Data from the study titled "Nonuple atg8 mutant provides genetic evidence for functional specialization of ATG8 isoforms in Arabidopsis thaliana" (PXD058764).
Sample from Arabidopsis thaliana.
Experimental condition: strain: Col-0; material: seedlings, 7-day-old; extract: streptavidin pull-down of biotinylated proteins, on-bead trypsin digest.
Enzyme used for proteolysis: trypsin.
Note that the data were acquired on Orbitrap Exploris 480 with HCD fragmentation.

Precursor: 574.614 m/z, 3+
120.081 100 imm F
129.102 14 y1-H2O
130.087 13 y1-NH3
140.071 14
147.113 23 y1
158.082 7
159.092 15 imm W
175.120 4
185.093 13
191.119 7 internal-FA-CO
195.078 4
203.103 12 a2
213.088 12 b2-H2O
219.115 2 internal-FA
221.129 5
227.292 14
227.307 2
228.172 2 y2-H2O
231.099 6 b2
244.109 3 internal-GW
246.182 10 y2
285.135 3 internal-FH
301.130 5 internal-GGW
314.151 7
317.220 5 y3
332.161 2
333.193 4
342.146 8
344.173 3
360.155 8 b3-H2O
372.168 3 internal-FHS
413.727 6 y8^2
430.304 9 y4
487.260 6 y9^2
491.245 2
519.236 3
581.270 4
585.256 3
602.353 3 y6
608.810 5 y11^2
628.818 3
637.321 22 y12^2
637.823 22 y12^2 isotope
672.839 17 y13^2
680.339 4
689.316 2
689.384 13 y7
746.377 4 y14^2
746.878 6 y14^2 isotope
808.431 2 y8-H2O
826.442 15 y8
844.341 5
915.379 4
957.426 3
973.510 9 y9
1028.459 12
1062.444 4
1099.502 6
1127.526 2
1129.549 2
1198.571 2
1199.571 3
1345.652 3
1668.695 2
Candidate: ETFAGGWFHSGDIAVK, probability 0.99
Modifications: none
Molecular formula: C80H112N20O23
Cleavages seen: 12 of 15